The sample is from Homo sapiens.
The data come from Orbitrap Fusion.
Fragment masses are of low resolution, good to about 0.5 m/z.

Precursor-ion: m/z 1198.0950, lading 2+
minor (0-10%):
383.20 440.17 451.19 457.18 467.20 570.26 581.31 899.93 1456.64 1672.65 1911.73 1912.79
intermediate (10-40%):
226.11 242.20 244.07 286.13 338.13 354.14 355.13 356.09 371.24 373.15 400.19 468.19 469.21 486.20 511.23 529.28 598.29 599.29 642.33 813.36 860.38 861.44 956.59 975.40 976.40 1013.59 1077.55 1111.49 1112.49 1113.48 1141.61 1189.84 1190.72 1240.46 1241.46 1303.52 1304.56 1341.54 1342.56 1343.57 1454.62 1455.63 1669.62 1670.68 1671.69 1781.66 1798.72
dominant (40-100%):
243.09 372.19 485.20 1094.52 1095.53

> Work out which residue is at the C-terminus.
K (lysine).

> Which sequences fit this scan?
NQELLQSQLTEK(+8.01)DSMIENMK(+8.01)
Est. probability: 99%

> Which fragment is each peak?
y9-NH3 1094.52
b3 372.19
b2 243.09
b4 485.20
y9-NH3 isotope 1095.53
b3 isotope 373.15
b4 isotope 486.20
b3-NH3 355.13
y7 860.38
b2-NH3 226.11
y3 400.19
y4 529.28
y9 1111.49
b4-NH3 468.19
b5 598.29
y11 1341.54
y8 975.40
y7 isotope 861.44
y2 286.13
y12 1454.62
y9 isotope 1112.49
y5 642.33
b7 813.36
y4-H2O 511.23
y10 1240.46
b3-H2O 354.14
a4 457.18
y15++ 899.93
a5 570.26
b5-NH3 581.31
b4-H2O 467.20
y3-NH3 383.20

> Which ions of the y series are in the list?
y2, y3, y4, y5, y7, y8, y9, y10, y11, y12 and y15.

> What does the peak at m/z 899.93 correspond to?
Ion y15++ is the peak at m/z 899.93: the last 15 residues (QSQLTEKDSMIENMK), charge 2+.